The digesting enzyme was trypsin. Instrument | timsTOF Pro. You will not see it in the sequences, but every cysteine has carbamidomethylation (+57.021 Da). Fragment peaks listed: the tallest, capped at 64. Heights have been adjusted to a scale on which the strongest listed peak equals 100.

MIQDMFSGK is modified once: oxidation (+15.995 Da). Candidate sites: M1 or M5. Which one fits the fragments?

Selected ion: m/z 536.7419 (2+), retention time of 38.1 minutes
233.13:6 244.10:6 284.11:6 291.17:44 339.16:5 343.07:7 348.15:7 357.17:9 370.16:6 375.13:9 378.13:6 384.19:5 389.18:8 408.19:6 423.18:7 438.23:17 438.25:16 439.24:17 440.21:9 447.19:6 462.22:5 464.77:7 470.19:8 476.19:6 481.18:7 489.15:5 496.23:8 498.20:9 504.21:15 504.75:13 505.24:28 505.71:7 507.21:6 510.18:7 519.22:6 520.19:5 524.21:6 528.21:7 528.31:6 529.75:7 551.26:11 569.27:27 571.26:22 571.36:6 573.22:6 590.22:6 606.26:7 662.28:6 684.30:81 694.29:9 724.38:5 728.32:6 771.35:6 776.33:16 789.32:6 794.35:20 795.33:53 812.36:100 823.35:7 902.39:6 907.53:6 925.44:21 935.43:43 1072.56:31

y5 at 569.27, y6 at 684.30 and y7 at 812.36 can be explained by M1 but not by M5. Modified at M1: M[Oxidation]IQDMFSGK.

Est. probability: 99%
Peak identities: 812.36: y7; 684.30: y6; 795.33: y7-NH3; 291.17: y3; 569.27: y5; 925.44: y8; 794.35: y7-H2O; 438.23: y4; 504.21: b4; 504.75: precursor-CH4SO 2+; 551.26: y5-H2O; 375.13: int(QDM); 440.21: b4-CH4SO; 389.18: b3; 481.18: int(DMFS); 233.13: a2